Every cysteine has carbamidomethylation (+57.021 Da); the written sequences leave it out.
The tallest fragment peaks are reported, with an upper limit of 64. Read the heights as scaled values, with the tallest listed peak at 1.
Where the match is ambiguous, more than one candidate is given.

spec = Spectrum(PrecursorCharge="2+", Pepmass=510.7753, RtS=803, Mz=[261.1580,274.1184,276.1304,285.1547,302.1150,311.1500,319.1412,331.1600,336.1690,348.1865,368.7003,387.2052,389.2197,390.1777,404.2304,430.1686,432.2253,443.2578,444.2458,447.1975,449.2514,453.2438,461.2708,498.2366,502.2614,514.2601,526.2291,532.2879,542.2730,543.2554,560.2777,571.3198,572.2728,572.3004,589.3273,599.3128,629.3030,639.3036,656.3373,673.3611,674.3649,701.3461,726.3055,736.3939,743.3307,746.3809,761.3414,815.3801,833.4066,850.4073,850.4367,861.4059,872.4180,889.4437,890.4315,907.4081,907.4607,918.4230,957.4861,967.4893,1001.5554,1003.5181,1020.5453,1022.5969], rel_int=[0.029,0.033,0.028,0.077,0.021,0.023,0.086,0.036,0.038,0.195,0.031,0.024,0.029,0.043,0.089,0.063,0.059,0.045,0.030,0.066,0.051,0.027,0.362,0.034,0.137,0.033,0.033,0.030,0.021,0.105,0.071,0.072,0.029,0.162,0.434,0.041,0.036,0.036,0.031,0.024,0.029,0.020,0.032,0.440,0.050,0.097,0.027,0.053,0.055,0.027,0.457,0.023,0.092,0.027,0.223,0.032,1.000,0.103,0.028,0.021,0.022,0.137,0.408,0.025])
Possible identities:
- IGNFQLSNK (0.99)
Modifications: none; Molecular formula: C45H73N13O14; Monoisotopic mass: 1019.5400 Da; Error: -3.9 ppm; Bonds covered: 7 of 8; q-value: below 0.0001; Organism: Akkermansia muciniphila
Peak identities: 261.1580 is y2+ | 285.1547 is b3+ | 319.1412 is internal GNF | 331.1600 is y3-NH3+ | 348.1865 is y3+ | 368.7003 is y6++ | 389.2197 is internal FQL | 390.1777 is internal NFQ | 404.2304 is a4+ | 432.2253 is b4+ | 443.2578 is y4-H2O+ | 444.2458 is y4-NH3+ | 447.1975 is internal GNFQ | 461.2708 is y4+ | 502.2614 is precursor-NH3++ | 532.2879 is a5+ | 542.2730 is b5-H2O+ | 543.2554 is b5-NH3+ | 560.2777 is b5+ | 571.3198 is y5-H2O+ | 572.3004 is y5-NH3+ | 589.3273 is y5+ | 656.3373 is b6-NH3+ | 673.3611 is b6+ | 736.3939 is y6+ | 833.4066 is y7-NH3+ | 850.4367 is y7+ | 889.4437 is y8-H2O+ | 890.4315 is y8-NH3+ | 907.4607 is y8+ | 1020.5453 is precursor+

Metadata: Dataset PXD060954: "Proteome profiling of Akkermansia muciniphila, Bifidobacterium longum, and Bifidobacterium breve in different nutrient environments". The sample was obtained from Akkermansia muciniphila ATCC BAA-835. Conditions of this sample: strain: ATCC BAA-835; treatment: monoculture; medium: BHI base medium; material: cell pellet; time: 24 h. Protease used: trypsin. MS used: timsTOF Pro.